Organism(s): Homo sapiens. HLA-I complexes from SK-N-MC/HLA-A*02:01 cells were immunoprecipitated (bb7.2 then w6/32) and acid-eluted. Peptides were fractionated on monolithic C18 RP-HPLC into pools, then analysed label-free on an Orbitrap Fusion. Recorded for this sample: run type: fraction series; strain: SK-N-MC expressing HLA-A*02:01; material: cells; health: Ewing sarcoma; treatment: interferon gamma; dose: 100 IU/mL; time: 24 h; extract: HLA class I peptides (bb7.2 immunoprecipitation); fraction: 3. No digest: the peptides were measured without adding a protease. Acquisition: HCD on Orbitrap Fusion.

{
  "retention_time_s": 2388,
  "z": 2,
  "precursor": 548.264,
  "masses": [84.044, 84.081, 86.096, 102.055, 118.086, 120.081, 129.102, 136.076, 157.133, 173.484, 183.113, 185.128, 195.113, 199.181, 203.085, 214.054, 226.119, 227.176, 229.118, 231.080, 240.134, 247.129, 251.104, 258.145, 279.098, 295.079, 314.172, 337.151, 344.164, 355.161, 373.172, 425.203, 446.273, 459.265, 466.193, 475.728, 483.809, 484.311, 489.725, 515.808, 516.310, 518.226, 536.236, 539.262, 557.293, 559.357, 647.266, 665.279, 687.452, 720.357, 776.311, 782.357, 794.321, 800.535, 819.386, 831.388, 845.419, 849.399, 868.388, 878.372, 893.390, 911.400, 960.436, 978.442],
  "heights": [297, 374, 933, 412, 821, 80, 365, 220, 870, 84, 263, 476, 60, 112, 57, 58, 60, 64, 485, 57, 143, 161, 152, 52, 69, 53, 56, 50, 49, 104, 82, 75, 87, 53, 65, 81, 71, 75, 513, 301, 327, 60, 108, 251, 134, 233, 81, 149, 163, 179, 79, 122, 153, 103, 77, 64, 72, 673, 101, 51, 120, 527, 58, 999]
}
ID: ALEKDYEEV (high)
Mods: none | Elemental formula: C48H74N10O19 | Share of listed intensity explained: 72% | Cleavages seen: 6 of 8 | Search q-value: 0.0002 | Stretches of unproven order: A1-L2, K4-D5
Peaks accounted for:
978.442	b8
86.096	L/I immonium
157.133	a2
118.086	y1
849.399	b7
911.400	y7
489.725	b8(2+)
229.118	y2-18
185.128	b2
102.055	E immonium
84.081	K-17 immonium
84.044	E-18 immonium
539.262	precursor-18(2+)
136.076	Y immonium
720.357	b6
247.129	y2
251.104	int(DY-28)
240.134	int(EK-18)
557.293	b5
782.357	y6
893.390	y7-18
536.236	int(EKDY)
355.161	int(EKD-18)
373.172	int(EKD)
425.203	b7(2+)
279.098	int(DY)
831.388	b7-18
960.436	b8-18
314.172	b3
258.145	int(EK)